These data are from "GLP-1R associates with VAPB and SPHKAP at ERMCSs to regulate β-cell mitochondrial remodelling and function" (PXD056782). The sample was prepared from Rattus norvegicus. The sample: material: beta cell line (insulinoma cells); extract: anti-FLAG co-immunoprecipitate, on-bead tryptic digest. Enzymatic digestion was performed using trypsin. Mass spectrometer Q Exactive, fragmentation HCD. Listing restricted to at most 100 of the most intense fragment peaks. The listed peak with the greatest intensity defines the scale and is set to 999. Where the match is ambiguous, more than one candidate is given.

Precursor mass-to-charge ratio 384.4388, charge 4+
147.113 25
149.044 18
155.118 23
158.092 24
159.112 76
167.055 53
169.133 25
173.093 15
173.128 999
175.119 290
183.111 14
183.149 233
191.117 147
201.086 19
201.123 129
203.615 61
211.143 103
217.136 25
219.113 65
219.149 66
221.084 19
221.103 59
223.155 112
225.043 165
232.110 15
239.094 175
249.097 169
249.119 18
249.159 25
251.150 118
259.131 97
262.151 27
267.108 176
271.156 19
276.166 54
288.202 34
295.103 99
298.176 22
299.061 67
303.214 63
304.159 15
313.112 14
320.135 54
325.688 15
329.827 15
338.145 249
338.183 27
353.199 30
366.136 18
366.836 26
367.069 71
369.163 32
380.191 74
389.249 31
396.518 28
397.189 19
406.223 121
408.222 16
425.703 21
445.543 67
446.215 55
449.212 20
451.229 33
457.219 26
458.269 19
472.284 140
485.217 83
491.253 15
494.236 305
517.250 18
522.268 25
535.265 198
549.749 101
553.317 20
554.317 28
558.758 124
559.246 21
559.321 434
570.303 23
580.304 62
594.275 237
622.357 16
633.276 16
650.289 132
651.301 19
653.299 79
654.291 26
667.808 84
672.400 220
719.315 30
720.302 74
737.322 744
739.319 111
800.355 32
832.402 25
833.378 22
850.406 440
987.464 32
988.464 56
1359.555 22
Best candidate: TVFAEHISDECKR
Conf.: very high, 99%
Other candidates: nothing close
Calculated monoisotopic mass: 1533.7246 Da; Explained intensity: 64%; Bonds covered: 11 of 12; Species: Rattus norvegicus; Order not fixed by the main ion series: T1-V2
Explained peaks: 158.092 y1-NH3+, 173.093 internal-AE-CO, 173.128 a2+, 175.119 y1+, 183.111 b2-H2O+, 191.117 internal-FA-CO, 201.086 internal-AE, 201.123 b2+, 203.615 y3++, 219.113 internal-FA, 223.155 internal-HI-CO, 232.110 internal-CK, 249.097 internal-EH-H2O, 251.150 internal-HI, 259.131 y4-H2O++, 267.108 internal-EH, 303.214 y2+, 320.135 internal-AEH-H2O, 329.827 y8+++, 338.145 internal-AEH, 338.183 internal-HIS, 369.163 y6++, 380.191 internal-EHI, 396.518 y10+++, 406.223 y3+, 425.703 y7++, 445.543 y11+++, 451.229 internal-AEHI, 494.236 y8++, 517.250 y4-H2O+, 535.265 y4+, 549.749 y9-H2O++, 558.758 y9++, 594.275 y10++, 650.289 y5+, 667.808 y11++, 719.315 y6-H2O+, 720.302 y6-NH3+, 737.322 y6+, 832.402 y7-H2O+, 833.378 y7-NH3+, 850.406 y7+, 987.464 y8+